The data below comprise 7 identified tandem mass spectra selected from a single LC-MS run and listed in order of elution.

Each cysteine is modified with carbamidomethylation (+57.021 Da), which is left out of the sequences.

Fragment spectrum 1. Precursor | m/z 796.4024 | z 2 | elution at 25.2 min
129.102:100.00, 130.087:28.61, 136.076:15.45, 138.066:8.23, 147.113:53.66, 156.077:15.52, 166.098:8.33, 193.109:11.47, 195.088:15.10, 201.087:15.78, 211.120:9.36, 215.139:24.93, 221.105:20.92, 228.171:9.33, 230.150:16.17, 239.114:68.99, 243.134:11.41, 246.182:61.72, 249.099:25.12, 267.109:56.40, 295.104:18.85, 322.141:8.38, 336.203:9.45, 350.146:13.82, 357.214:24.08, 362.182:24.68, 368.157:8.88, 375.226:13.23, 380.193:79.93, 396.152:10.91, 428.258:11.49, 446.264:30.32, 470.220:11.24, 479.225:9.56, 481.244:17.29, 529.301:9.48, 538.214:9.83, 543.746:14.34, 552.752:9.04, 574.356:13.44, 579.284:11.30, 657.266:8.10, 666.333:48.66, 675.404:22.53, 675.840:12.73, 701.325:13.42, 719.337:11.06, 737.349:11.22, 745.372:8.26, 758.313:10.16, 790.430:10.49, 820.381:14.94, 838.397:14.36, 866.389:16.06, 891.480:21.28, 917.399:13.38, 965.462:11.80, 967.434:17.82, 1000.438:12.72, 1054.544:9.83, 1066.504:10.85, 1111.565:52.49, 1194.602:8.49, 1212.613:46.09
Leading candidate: IEHTGYTDTKAEVK
Confidence: very strong
Competing matches: nothing close
Mods: none | Chemical formula: C69H110N18O25 | Theoretical neutral mass: 1590.7890 Da | Bond coverage: 12 of 13
Explained peaks: 147.113 (y(1)); 246.182 (y(2)); 375.226 (y(3)); 446.264 (y(4)); 574.356 (y(5)); 675.404 (y(6)); 790.430 (y(7)); 891.480 (y(8)); 1054.544 (y(9)); 1111.565 (y(10)); 1212.613 (y(11)); 243.134 (b(2)); 380.193 (b(3)); 481.244 (b(4)); 701.325 (b(6)); 917.399 (b(8)); 129.102 (y(1)-H2O); 130.087 (y(1)-NH3); 228.171 (y(2)-H2O); 357.214 (y(3)-H2O); 1194.602 (y(11)-H2O); 666.333 (y(12)-H2O 2+); 362.182 (b(3)-H2O); 1000.438 (b(9)-H2O); 215.139 (a(2)); 201.087 (int(AE)); 211.120 (int(HT-CO)); 221.105 (int(HT-H2O)); 230.150 (int(TK)); 239.114 (int(HT)); 249.099 (int(EH-H2O)); 267.109 (int(EH)); 322.141 (int(TGY)); 350.146 (int(EHT-H2O)); 368.157 (int(EHT)); 136.076 (immonium Y)

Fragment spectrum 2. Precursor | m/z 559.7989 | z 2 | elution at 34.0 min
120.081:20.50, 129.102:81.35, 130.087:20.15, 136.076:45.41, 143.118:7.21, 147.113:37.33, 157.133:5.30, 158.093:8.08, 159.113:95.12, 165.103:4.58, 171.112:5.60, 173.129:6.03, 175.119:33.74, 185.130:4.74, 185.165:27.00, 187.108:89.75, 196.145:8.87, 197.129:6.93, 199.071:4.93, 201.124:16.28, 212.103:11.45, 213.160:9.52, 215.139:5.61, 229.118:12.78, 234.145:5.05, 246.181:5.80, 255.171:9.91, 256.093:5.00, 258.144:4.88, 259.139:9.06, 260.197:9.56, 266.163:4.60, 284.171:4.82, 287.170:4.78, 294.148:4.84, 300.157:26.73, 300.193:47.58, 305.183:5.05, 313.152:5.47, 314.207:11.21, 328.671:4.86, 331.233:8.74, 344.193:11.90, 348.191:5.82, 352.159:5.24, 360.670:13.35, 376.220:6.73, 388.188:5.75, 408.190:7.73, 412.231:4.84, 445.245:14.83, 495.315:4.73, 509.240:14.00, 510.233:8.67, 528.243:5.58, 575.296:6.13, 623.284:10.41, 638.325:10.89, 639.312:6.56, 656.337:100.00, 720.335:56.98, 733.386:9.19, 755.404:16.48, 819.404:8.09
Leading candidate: SVIVPNTGGM[Oxidation]K
Confidence: very strong
Competing matches: nothing close
Mods: oxidation on M10 | Chemical formula: C47H83N13O16S | Theoretical neutral mass: 1117.5801 Da | Bond coverage: 8 of 10
Explained peaks: 147.113 (y(1)); 294.148 (y(2)); 408.190 (y(4)); 509.240 (y(5)); 623.284 (y(6)); 720.335 (y(7)); 360.670 (y(7) 2+); 819.404 (y(8)); 187.108 (b(2)); 300.193 (b(3)); 129.102 (y(1)-H2O); 130.087 (y(1)-NH3); 287.170 (y(3)-CH4SO); 344.193 (y(4)-CH4SO); 656.337 (y(7)-CH4SO); 328.671 (y(7)-CH4SO 2+); 352.159 (y(7)-NH3 2+); 755.404 (y(8)-CH4SO); 159.113 (a(2)); 313.152 (int(PNT))

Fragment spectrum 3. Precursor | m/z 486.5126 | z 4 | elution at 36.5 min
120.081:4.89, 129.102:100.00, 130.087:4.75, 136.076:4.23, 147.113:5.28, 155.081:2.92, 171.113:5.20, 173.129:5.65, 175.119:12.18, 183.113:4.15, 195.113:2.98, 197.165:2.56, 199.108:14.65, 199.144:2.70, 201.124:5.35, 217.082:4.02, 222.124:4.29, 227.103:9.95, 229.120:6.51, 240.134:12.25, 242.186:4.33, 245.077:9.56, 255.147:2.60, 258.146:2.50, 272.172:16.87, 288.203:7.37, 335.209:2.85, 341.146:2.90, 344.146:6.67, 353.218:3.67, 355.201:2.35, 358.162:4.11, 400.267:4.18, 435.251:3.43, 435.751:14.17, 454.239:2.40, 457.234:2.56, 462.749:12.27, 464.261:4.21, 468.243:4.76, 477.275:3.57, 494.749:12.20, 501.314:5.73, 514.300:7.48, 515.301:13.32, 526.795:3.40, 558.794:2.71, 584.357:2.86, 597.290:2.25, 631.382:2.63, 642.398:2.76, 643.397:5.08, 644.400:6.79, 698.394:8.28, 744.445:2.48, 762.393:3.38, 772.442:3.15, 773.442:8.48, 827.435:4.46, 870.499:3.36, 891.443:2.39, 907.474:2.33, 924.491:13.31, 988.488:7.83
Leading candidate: EKLDEVLKPENM[Oxidation]TKPR
Confidence: very strong
Competing matches: nothing close
Mods: oxidation on M12 | Chemical formula: C83H143N23O28S | Theoretical neutral mass: 1942.0194 Da | Bond coverage: 9 of 15
Explained peaks: 175.119 (y(1)); 272.172 (y(2)); 400.267 (y(3)); 501.314 (y(4)); 762.393 (y(6)); 891.443 (y(7)); 988.488 (y(8)); 494.749 (y(8) 2+); 558.794 (y(9) 2+); 258.146 (b(2)); 255.147 (y(2)-NH3); 698.394 (y(6)-CH4SO); 827.435 (y(7)-CH4SO); 924.491 (y(8)-CH4SO); 462.749 (y(8)-CH4SO 2+); 526.795 (y(9)-CH4SO 2+); 240.134 (b(2)-H2O); 353.218 (b(3)-H2O); 468.243 (b(4)-H2O); 597.290 (b(5)-H2O); 341.146 (int(PEN)); 344.146 (int(DEV)); 358.162 (int(LDE))

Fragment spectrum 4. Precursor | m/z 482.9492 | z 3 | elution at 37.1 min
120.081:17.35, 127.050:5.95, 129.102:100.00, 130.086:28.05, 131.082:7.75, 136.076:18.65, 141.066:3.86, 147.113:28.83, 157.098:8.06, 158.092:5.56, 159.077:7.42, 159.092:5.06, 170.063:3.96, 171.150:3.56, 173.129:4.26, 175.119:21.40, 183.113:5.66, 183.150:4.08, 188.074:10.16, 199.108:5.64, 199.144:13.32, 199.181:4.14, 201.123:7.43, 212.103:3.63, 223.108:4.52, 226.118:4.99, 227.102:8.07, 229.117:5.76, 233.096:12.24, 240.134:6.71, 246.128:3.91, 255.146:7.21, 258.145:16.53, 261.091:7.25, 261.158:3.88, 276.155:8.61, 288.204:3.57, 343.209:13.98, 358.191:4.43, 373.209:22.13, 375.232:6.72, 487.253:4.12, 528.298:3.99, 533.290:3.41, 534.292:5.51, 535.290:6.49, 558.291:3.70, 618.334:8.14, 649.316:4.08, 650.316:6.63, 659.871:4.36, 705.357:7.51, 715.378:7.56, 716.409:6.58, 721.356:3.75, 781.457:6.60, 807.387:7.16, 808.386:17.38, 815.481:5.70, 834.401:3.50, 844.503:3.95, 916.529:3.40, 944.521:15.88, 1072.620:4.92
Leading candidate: KYSRPIVVEVEK
Confidence: very strong
Competing matches: nothing close
Mods: none | Chemical formula: C66H111N17O19 | Theoretical neutral mass: 1445.8242 Da | Bond coverage: 7 of 11
Explained peaks: 147.113 (y(1)); 276.155 (y(2)); 815.481 (y(7)); 659.871 (y(11) 2+); 535.290 (b(4)); 844.503 (b(7)); 1072.620 (b(9)); 129.102 (y(1)-H2O); 130.086 (y(1)-NH3); 258.145 (y(2)-H2O); 358.191 (y(3)-NH3); 528.298 (b(9)-NH3 2+); 136.076 (immonium Y)
Looks chimeric with: MEFANPEK (2+, m/z 483.22): 261.091 (b(2)); 373.209 (y(3)); 487.253 (y(4)); 558.291 (y(5)); 705.357 (y(6)); 834.401 (y(7))

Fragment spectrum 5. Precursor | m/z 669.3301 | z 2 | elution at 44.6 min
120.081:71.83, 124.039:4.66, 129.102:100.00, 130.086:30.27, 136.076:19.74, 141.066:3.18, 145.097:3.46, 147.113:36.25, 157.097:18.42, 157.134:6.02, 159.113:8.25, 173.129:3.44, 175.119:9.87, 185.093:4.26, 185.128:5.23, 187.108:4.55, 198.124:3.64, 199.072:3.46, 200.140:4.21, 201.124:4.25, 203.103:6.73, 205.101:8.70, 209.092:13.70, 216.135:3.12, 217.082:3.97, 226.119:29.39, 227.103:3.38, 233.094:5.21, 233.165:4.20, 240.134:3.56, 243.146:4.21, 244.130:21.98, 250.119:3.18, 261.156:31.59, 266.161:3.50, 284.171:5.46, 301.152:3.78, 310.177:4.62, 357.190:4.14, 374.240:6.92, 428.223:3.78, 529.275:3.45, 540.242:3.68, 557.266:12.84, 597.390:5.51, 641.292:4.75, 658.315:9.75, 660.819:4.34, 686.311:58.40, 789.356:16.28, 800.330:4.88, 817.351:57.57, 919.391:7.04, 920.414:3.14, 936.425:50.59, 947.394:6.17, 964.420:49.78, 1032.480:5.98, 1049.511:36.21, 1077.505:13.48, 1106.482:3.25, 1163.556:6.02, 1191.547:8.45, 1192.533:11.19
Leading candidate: RAEAEEMFLNK
Confidence: very strong
Competing matches: nothing close
Mods: none | Chemical formula: C57H92N16O19S | Theoretical neutral mass: 1336.6445 Da | Bond coverage: 8 of 10
Explained peaks: 147.113 (y(1)); 261.156 (y(2)); 374.240 (y(3)); 357.190 (b(3)); 428.223 (b(4)); 557.266 (b(5)); 686.311 (b(6)); 817.351 (b(7)); 964.420 (b(8)); 1077.505 (b(9)); 1191.547 (b(10)); 129.102 (y(1)-H2O); 130.086 (y(1)-NH3); 243.146 (y(2)-H2O); 244.130 (y(2)-NH3); 540.242 (b(5)-NH3); 800.330 (b(7)-NH3); 947.394 (b(8)-NH3); 529.275 (a(5)); 658.315 (a(6)); 789.356 (a(7)); 936.425 (a(8)); 1049.511 (a(9)); 1163.556 (a(10)); 660.819 (precursor-NH3 2+); 120.081 (immonium F)

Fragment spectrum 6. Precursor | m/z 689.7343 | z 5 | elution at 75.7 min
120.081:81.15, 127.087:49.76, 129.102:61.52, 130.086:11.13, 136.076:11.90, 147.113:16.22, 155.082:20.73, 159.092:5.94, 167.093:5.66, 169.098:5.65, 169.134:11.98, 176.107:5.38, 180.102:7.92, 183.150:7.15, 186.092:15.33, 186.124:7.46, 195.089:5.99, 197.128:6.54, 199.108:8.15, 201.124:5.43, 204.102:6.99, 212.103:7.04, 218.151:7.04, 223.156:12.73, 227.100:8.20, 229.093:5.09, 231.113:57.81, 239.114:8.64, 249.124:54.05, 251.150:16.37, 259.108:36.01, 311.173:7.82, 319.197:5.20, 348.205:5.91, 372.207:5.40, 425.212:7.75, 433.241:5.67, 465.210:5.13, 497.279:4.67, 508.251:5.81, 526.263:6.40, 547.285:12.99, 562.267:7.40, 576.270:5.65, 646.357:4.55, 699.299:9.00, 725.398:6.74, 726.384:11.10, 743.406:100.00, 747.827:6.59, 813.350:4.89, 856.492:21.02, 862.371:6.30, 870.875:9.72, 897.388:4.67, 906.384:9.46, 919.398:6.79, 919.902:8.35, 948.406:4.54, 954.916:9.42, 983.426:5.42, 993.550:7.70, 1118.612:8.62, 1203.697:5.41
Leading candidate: EFGPPETHTLMFGHMDVEDAPLHLPVNNTAK
Confidence: strong
Competing matches: nothing close
Mods: none | Chemical formula: C153H230N40O47S2 | Theoretical neutral mass: 3443.6278 Da | Bond coverage: 10 of 30
Explained peaks: 147.113 (y(1)); 218.151 (y(2)); 319.197 (y(3)); 433.241 (y(4)); 547.285 (y(5)); 646.357 (y(6)); 743.406 (y(7)); 372.207 (y(7) 2+); 856.492 (y(8)); 993.550 (y(9)); 497.279 (y(9) 2+); 1203.697 (y(11)); 129.102 (y(1)-H2O); 130.086 (y(1)-NH3); 201.124 (y(2)-NH3); 725.398 (y(7)-H2O); 726.384 (y(7)-NH3); 259.108 (b(2)-H2O); 249.124 (a(2)); 127.087 (int(GP-CO)); 155.082 (int(GP)); 167.093 (int(GH-CO)); 169.098 (int(AP)); 169.134 (int(PV-CO)); 195.089 (int(GH)); 197.128 (int(PV)); 223.156 (int(LH-CO)); 229.093 (int(NN)); 239.114 (int(TH)); 251.150 (int(LH)); 311.173 (int(PVN)); 348.205 (int(PLH)); 425.212 (int(PVNN)); 465.210 (int(PETH)); 526.263 (int(PVNNT)); 562.267 (int(PPETH)); 120.081 (immonium F)

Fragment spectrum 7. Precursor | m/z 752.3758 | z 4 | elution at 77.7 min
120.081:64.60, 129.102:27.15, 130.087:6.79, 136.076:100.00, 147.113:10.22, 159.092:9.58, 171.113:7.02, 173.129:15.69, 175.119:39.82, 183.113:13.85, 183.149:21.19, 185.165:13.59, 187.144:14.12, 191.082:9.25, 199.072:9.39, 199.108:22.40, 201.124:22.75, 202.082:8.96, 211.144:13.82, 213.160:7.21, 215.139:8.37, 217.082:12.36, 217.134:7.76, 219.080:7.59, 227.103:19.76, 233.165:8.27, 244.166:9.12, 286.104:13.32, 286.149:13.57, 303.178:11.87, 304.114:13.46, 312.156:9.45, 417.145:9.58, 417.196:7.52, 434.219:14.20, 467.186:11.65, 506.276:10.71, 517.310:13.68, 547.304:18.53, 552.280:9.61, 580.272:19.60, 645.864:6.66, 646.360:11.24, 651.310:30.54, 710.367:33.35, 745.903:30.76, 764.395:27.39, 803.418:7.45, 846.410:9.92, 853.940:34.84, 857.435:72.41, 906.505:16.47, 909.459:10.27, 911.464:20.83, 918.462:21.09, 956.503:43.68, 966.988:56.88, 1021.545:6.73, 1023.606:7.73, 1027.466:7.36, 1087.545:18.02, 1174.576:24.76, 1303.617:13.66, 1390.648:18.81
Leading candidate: AEEHLALFYPETDAERLDLFETLQR
Confidence: very strong
Competing matches: nothing close
Mods: none | Chemical formula: C135H204N34O44 | Theoretical neutral mass: 3005.4771 Da | Bond coverage: 15 of 24
Explained peaks: 175.119 (y(1)); 303.178 (y(2)); 517.310 (y(4)); 906.505 (y(7)); 645.864 (y(10) 2+); 745.903 (y(12) 2+); 803.418 (y(13) 2+); 853.940 (y(14) 2+); 918.462 (y(15) 2+); 966.988 (y(16) 2+); 467.186 (b(4)); 580.272 (b(5)); 651.310 (b(6)); 764.395 (b(7)); 911.464 (b(8)); 286.149 (y(2)-NH3); 909.459 (y(15)-H2O 2+); 552.280 (a(5)); 187.144 (int(TL-CO)); 199.072 (int(TD-H2O)); 199.108 (int(PE-CO)); 215.139 (int(TL)); 217.082 (int(TD)); 227.103 (int(PE)); 120.081 (immonium F); 136.076 (immonium Y)

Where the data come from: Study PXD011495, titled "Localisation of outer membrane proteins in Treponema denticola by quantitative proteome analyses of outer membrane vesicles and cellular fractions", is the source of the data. Sample: Treponema denticola ATCC 35405. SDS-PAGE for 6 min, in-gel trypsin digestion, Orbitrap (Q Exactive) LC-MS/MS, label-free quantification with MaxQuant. The sample: strain: ATCC 35405. Peptides were produced with trypsin as the protease. Acquisition: HCD on Q Exactive.